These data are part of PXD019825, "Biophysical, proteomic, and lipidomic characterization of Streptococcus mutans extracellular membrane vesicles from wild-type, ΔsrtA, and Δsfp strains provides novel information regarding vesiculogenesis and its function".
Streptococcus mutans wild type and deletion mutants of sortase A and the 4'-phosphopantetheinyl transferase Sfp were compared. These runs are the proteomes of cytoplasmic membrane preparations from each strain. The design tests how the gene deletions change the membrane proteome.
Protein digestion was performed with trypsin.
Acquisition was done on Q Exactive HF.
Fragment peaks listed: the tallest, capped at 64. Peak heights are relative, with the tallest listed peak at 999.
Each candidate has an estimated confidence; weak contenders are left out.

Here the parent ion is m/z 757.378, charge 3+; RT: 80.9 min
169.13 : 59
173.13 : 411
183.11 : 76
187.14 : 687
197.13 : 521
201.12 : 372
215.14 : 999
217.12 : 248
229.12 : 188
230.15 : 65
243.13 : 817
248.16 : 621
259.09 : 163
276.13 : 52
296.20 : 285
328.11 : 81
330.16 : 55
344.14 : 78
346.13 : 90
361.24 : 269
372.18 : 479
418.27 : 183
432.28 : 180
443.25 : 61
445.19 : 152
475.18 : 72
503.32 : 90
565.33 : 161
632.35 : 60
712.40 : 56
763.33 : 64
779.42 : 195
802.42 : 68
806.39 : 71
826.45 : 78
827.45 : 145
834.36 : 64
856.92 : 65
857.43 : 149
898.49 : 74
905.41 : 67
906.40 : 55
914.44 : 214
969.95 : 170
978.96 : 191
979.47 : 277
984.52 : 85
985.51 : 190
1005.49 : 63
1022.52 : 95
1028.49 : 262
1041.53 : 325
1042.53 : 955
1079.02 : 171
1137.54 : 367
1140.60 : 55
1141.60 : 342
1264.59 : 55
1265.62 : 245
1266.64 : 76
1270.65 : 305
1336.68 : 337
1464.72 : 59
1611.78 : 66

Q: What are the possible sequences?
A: ITVEDTFQAKDQDFQ[Deamidated]AALTK
Posterior probability: 98%

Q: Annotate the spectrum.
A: [(248.16, "y2"), (361.24, "y3"), (432.28, "y4"), (503.32, "y5"), (632.35, "y6"), (779.42, "y7"), (1022.52, "y9"), (1137.54, "y10"), (1265.62, "y11"), (1336.68, "y12"), (1464.72, "y13"), (1611.78, "y14"), (856.92, "y15^2"), (914.44, "y16^2"), (978.96, "y17^2"), (1028.49, "y18^2"), (1079.02, "y19^2"), (215.14, "b2"), (443.25, "b4"), (806.39, "b7"), (1005.49, "b9"), (230.15, "y2-H2O"), (969.95, "y17-H2O^2"), (197.13, "b2-H2O"), (296.20, "b3-H2O"), (187.14, "a2"), (173.13, "internal TV-CO"), (183.11, "internal TV-H2O"), (201.12, "internal TV"), (229.12, "internal VE"), (276.13, "internal FQ"), (330.16, "internal TVE"), (344.14, "internal VED"), (445.19, "internal TVED")]

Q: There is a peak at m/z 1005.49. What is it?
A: The ion b9 gives the peak at m/z 1005.49; it corresponds to the first 9 residues (ITVEDTFQA), charge 1+.